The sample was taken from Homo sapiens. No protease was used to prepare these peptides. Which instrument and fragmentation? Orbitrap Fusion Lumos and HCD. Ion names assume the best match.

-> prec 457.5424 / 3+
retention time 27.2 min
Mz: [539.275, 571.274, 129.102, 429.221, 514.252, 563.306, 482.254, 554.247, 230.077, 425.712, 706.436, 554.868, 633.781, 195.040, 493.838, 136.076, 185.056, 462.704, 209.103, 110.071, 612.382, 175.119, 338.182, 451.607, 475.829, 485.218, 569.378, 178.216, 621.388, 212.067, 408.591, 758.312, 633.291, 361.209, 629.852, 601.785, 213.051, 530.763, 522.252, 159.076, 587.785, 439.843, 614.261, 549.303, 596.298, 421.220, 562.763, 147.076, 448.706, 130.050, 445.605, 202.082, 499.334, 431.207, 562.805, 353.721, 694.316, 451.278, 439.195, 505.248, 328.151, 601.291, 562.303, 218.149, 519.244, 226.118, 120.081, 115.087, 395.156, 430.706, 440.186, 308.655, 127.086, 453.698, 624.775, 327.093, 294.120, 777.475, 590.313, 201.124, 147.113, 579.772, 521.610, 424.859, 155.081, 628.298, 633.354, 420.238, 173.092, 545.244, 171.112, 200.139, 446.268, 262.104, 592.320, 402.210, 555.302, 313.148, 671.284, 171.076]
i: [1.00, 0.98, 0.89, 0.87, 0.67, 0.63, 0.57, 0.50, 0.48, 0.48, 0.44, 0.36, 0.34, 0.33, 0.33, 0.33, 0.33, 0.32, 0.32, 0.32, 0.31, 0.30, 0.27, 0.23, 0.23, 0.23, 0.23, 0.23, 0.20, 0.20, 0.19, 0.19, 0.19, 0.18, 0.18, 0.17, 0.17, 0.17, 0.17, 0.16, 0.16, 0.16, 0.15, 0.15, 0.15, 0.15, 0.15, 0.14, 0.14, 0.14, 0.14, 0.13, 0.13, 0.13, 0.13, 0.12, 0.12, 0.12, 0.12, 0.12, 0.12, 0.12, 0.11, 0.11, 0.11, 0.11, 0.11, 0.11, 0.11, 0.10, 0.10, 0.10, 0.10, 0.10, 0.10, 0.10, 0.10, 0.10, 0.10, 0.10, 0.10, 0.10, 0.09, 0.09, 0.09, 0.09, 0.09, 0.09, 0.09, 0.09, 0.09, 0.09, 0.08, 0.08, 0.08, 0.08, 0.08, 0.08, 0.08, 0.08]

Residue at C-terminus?
Arginine (R)

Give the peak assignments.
[(175.119, "y1"), (338.182, "y2"), (485.218, "y3"), (614.261, "y4"), (671.284, "y5"), (758.312, "y6"), (514.252, "y8++"), (571.274, "y9++"), (628.298, "y10++"), (230.077, "b2"), (421.220, "y3-CH4SO"), (694.316, "y6-CH4SO"), (448.706, "y7-H2O++"), (482.254, "y8-CH4SO++"), (505.248, "y8-H2O++"), (539.275, "y9-CH4SO++"), (562.763, "y9-NH3++"), (596.298, "y10-CH4SO++"), (212.067, "b2-H2O"), (213.051, "b2-NH3"), (327.093, "b3-NH3"), (439.195, "b4-H2O"), (202.082, "a2"), (136.076, "Y immonium")]

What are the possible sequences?
DNNIRSGEM(+15.99)YR, probability 0.99

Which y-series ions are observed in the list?
y1, y2, y3, y4, y5, y6, y8, y9 and y10.

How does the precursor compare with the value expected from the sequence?
With a calculated m/z of 457.5421, the error comes to +0.7 ppm.

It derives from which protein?
Leucine-zipper-like transcriptional regulator 1 (LZTR1, Q8N653), residues 408 to 418.

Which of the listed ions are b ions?
b2.